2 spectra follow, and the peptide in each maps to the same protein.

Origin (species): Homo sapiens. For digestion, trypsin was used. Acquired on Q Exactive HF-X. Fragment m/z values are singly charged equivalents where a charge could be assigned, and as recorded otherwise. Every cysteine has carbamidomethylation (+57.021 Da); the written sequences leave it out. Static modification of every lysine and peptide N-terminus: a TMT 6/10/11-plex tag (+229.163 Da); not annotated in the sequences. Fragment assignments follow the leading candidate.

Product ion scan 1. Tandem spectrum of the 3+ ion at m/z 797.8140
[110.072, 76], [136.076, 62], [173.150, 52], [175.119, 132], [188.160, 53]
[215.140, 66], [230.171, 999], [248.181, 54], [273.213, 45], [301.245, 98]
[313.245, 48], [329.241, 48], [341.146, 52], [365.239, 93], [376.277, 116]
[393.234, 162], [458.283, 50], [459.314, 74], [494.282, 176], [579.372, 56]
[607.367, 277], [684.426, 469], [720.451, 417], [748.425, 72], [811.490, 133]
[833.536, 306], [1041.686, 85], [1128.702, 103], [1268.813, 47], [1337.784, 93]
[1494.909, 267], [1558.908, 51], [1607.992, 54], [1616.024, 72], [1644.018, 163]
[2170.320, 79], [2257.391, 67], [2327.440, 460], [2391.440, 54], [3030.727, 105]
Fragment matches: 230.171 intact tag, 684.426 y4-CH4SO, 720.451 b4, 833.536 b5, 607.367 b3, 1494.909 y9-CH4SO, 494.282 b2, 1644.018 b10, 393.234 b1, 811.490 PENLK internal, 376.277 y1, 365.239 a1, 1041.686 y5-CH4SO, 459.314 y2-CH4SO, 748.425 y4, 1616.024 a10, 136.076 immonium Y, 579.372 a3, 2391.440 precursor, 1607.992 y10-CH4SO, 341.146 PEN internal, 1558.908 y9, 1268.813 y7-CH4SO
Sequence: YTIIIPENLKPQM(+15.99)K [confident, 99%]

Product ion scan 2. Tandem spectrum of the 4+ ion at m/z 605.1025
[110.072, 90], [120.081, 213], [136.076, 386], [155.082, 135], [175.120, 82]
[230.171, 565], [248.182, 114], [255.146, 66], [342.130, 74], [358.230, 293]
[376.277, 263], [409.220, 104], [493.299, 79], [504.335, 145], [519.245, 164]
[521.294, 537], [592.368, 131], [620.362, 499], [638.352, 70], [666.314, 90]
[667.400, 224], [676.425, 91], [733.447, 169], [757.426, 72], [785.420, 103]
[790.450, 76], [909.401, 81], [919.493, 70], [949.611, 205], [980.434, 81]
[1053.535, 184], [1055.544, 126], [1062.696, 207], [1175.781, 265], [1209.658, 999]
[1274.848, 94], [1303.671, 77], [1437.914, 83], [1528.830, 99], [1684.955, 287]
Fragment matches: 230.171 intact tag, 521.294 b2, 620.362 b3, 136.076 immonium Y, 358.230 b1, 1684.955 y10, 376.277 y1, 667.400 y3, 120.081 immonium F, 733.447 b4, 504.335 y2, 155.082 PG internal, 592.368 a3, 493.299 a2, 790.450 PGMFK internal, 757.426 y8-NH3²⁺, 919.493 PGMFKE internal
Sequence: QYVIPGMFKEVYQK [confident, 99%]

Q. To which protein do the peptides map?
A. Cytoplasmic aconitate hydratase (ACO1, P21399).

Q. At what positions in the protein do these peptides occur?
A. QYVIPGMFKEVYQK (602-615), YTIIIPENLKPQMK (835-848).

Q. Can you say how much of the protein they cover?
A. The covered part amounts to 28 of 889 residues (3%).